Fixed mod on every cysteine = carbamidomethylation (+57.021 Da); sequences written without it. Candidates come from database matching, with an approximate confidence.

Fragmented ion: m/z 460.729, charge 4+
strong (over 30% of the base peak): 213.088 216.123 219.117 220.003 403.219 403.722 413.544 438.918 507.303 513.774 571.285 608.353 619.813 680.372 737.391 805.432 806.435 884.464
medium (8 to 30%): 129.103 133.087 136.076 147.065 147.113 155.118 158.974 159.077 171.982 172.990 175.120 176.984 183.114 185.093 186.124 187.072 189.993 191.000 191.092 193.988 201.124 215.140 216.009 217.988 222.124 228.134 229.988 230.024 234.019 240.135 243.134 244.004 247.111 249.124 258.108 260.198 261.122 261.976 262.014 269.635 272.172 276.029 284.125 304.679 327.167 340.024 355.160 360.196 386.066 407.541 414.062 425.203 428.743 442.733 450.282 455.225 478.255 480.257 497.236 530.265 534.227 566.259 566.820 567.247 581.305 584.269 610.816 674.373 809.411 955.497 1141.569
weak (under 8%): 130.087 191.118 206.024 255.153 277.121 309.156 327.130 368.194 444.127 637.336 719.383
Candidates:
1. EKQESPDAAFETGFRK (0.99)
PTMs: none
Molecular formula: C80H122N22O28
Theoretical neutral mass: 1838.8799 Da
Cleavages seen: 10 of 15
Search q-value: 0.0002
Taxon: Saccharomyces cerevisiae
Measured neutral mass: 1838.887 Da
Matched peaks: 129.103 = y1-H2O | 130.087 = y1-NH3 | 147.113 = y1 | 185.093 = b3-NH3(2+) | 240.135 = b2-H2O | 249.124 = b4-H2O(2+) | 258.108 = internal-DAA | 284.125 = internal-PDA | 304.679 = y5(2+) | 355.160 = internal-PDAA | 360.196 = y6-H2O(2+) | 368.194 = b3-H2O | 413.544 = y11(3+) | 442.733 = y7(2+) | 450.282 = y3 | 478.255 = y8(2+) | 497.236 = b4-H2O | 507.303 = y4 | 513.774 = y9(2+) | 571.285 = y10(2+) | 584.269 = b5-H2O | 608.353 = y5 | 619.813 = y11(2+) | 719.383 = y6-H2O | 737.391 = y6 | 884.464 = y7 | 955.497 = y8 | 1141.569 = y10

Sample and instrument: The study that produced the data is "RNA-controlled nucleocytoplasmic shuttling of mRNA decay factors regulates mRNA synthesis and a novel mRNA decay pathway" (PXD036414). The biological source of the sample is Saccharomyces cerevisiae. Experimental condition: treatment: anti-FLAG pull-down (bait Xrn1-FLAG); extract: SDS-PAGE in-gel tryptic digest. Peptides were generated by digestion with trypsin. These are HCD spectra acquired on Q Exactive.